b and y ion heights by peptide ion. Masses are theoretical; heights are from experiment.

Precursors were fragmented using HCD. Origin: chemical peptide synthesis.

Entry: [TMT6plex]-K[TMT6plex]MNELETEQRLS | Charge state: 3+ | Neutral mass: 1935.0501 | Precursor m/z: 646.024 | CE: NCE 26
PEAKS
106.050|55 y1
219.134|137 y2
294.218|178 b1^2
416.759|110 b3^2
481.281|616 b4^2
503.294|575 y4
537.823|274 b5^2
602.344|698 b6^2
652.868|274 b7^2
717.389|999 b8^2
733.384|178 y6
781.418|164 b9^2
859.469|287 b10^2
862.427|137 y7
975.511|192 y8
1104.553|82 y9

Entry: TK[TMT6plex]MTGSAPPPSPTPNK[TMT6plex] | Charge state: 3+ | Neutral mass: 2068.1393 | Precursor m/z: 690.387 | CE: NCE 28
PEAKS
294.189|40 y3^2
376.276|20 y1
393.240|70 y5^2
453.749|20 b7^2
485.282|30 y7^2
502.276|70 b8^2
533.808|190 y8^2
550.802|50 b9^2
582.335|999 y9^2
587.371|90 y3
590.353|10 b3
617.853|30 y10^2
642.845|20 b11^2
691.371|50 b12^2
741.895|20 b13^2
785.472|80 y5
835.455|50 b6
906.492|430 b7
969.557|70 y7
1003.544|20 b8
1066.609|60 y8
1163.662|30 y9

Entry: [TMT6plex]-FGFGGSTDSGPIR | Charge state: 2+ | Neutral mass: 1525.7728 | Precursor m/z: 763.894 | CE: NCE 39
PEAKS
175.119|310 y1
377.239|210 b1
385.256|40 y3
434.260|160 b2
442.277|70 y4
529.309|999 y5
581.328|100 b3
638.350|60 b4
644.336|30 y6
695.371|70 b5
745.384|10 y7
782.403|60 b6
832.416|10 y8
883.451|30 b7
889.437|20 y9
946.459|70 y10
998.478|260 b8
1085.510|40 b9
1093.527|30 y11
1142.532|130 b10
1150.549|130 y12
1352.668|50 b12

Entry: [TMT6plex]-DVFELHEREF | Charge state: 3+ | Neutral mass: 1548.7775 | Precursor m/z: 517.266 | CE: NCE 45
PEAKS
166.086|80 y1
226.119|30 y3^2
345.197|999 b1
359.169|180 y5^2
444.266|859 b2
451.230|150 y3
580.273|290 y4
591.334|490 b3
717.331|220 y5
720.377|340 b4
830.416|70 y6
833.461|40 b5
959.458|30 y7

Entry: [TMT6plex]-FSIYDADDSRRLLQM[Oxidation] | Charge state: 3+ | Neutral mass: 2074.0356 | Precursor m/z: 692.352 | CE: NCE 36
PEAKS
166.053|253 y1
294.112|42 y2
377.239|281 b1
460.261|732 y7^2
464.271|380 b2
517.774|352 y8^2
577.355|676 b3
610.806|478 y10^2
676.381|56 y5
700.338|42 b10^2
740.418|211 b4
849.909|42 y14^2
855.445|999 b5
926.482|84 b6
1041.509|267 b7
1156.536|267 b8

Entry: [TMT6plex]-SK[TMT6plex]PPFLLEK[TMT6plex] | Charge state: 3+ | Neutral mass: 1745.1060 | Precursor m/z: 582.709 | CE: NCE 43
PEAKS
317.202|410 b1
337.734|709 b2^2
376.276|849 y1
386.260|310 b3^2
434.786|50 b4^2
505.318|749 y2
508.321|999 b5^2
536.834|260 y7^2
564.863|450 b6^2
618.402|679 y3
621.405|160 b7^2
674.460|260 b2
685.926|70 b8^2
731.486|350 y4
771.513|30 b3
878.555|110 y5
975.608|210 y6
1015.634|70 b5
1072.660|380 y7
1128.718|40 b6
1241.802|20 b7

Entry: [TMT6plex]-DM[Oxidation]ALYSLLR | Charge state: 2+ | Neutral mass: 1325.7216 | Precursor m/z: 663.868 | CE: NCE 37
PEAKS
175.119|999 y1
288.203|80 y2
345.197|420 b1
401.287|80 y3
488.319|80 y4
492.233|60 b2
563.270|180 b3
651.382|100 y5
676.354|180 b4
764.466|80 y6
835.504|370 y7
839.417|110 b5
926.449|150 b6
1039.533|90 b7